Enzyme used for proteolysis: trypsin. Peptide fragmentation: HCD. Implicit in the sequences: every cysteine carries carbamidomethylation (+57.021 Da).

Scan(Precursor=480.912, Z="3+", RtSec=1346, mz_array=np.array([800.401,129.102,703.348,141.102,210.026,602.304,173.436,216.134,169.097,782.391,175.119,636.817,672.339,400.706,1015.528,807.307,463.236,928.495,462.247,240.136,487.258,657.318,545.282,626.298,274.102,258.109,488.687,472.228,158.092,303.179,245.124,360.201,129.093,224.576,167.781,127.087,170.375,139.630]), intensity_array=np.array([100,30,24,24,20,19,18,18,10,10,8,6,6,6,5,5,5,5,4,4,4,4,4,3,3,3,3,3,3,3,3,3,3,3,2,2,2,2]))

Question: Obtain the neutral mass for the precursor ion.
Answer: 1439.714 Da, which is the difference m/z − 1.00728 multiplied by 3.

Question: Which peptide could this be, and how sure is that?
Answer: PAAGESKPTGGQQGR (high)

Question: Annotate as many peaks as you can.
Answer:
175.119 y1
360.201 y3
545.282 y5
602.304 y6
703.348 y7
800.401 y8
400.706 y8^2
928.495 y9
1015.528 y10
636.817 y13^2
672.339 y14^2
169.097 b2
240.136 b3
158.092 y1-NH3
782.391 y8-H2O
141.102 a2
216.134 internal-SK
258.109 internal-AGE
274.102 internal-GES

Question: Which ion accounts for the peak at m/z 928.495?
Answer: The peak at m/z 928.495 belongs to y9, i.e. the last 9 residues (KPTGGQQGR), charge 1+.